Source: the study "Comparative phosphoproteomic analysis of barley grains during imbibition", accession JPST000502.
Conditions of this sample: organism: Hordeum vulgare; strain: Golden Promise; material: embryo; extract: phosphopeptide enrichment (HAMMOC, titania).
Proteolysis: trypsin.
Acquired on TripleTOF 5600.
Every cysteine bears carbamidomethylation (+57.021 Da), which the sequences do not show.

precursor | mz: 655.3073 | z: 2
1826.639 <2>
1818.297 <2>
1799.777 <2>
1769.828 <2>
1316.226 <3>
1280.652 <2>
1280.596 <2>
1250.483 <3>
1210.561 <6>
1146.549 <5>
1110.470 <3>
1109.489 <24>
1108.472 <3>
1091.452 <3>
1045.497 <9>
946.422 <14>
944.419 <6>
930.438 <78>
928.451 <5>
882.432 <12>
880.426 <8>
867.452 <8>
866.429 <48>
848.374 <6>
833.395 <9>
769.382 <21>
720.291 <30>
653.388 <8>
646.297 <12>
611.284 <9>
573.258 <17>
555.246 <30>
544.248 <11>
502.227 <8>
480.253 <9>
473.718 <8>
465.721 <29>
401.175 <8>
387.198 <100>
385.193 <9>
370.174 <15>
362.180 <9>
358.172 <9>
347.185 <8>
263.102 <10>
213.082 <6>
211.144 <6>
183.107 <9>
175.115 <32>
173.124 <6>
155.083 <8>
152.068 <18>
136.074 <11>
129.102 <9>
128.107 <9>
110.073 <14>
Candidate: VTYP[+15.9949]IM[+15.9949]ADPDR - 0.60
Identified fragments:
* 387.198 = y3
* 502.227 = y4
* 573.258 = y5
* 720.291 = y6
* 833.395 = y7
* 946.422 = y8
* 473.718 = y8++
* 1109.489 = y9
* 555.246 = y9++
* 1210.561 = y10
* 370.174 = y3-NH3
* 769.382 = y7-CH4SO
* 882.432 = y8-CH4SO
* 1045.497 = y9-CH4SO
* 646.297 = prec-H2O++
* 136.074 = imm(Y)